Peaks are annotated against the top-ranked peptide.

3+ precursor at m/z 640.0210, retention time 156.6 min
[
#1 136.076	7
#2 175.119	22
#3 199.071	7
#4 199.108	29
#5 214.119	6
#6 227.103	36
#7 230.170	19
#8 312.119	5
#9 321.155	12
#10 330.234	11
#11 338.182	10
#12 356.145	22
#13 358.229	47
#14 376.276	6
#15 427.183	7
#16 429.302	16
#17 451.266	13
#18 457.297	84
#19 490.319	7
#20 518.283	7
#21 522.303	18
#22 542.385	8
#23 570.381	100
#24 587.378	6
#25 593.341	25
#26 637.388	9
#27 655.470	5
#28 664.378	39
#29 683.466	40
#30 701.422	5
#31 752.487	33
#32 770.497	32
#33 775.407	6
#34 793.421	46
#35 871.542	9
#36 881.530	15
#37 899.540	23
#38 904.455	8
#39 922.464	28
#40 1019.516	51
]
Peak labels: 175.119: y1 +R, 338.182: y2 +Y, 451.266: y3 +L, 522.303: y4 +A, 593.341: y5 +A, 664.378: y6 +A, 793.421: y7 +E, 922.464: y8 +E, 1019.516: y9 +P, 358.229: b1 +(+229.16)-Q, 457.297: b2 +V, 570.381: b3 +L, 683.466: b4 +L, 770.497: b5 +S, 899.540: b6 +E, 321.155: y2-NH3, 775.407: y7-H2O, 904.455: y8-H2O, 752.487: b5-H2O, 881.530: b6-H2O, 330.234: a1, 429.302: a2, 542.385: a3, 655.470: a4, 871.542: a6, 199.108: int(EP-CO), 214.119: int(AAA), 227.103: int(EP), 356.145: int(EPE), 427.183: int(PEEA), 136.076: imm Y, 230.170: intact tag
Sequence: (+229.16)-QVLLSEPEEAAALYR [confident, 99%]
Molecular formula: C83[13C]4H141N20[15N]O27
Monoisotopic mass: 1917.0410 Da
Precursor mass error: +0.1 ppm
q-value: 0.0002
Source protein: Acylamino-acid-releasing enzyme (APEH, P13798)
Location: 4-18
Species: Homo sapiens
Precursor neutral mass: 1917.041 Da
Stretches of unproven order: none

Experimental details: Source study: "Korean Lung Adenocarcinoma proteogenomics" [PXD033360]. This one is from Homo sapiens. Sample conditions: material: lung tissue; clinical group: never-smoker lung adenocarcinoma without EGFR or ALK alteration; extract: tryptic peptides, high-pH reversed-phase fraction, global proteome; fraction: 9. The enzyme used for digestion was trypsin. Acquired on Q Exactive with HCD.